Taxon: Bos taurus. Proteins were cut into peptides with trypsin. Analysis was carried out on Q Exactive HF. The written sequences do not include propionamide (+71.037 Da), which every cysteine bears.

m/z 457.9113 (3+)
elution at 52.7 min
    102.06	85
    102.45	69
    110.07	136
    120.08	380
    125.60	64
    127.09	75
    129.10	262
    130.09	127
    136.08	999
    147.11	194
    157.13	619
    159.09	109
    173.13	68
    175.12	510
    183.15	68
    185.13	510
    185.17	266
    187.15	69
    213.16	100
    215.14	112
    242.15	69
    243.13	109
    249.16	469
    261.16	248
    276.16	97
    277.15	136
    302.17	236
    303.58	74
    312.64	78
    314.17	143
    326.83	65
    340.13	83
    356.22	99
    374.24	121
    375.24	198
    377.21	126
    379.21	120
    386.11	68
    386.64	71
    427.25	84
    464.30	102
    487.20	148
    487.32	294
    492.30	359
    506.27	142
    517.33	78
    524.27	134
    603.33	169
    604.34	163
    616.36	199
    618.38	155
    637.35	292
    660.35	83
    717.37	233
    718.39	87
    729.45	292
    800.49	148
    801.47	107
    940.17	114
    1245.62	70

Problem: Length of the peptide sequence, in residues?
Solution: Length: 13 residues.

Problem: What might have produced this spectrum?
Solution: HALGLYGGPMSLR
How sure: 99%
Competing matches: none found

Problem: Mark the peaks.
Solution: 175.12 (y(1)+); 375.24 (y(3)+); 506.27 (y(4)+); 603.33 (y(5)+); 302.17 (y(5)++); 660.35 (y(6)+); 717.37 (y(7)+); 379.21 (b(4)+); 492.30 (b(5)+); 637.35 (b(6)-H2O+); 464.30 (a(5)+); 242.15 (int(ALG)); 110.07 (imm H); 136.08 (imm Y)

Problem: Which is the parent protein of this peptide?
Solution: Transmembrane protein 177 (TMEM177, E1BDP4), residues 189 to 201.

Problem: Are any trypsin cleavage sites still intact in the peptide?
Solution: No, none.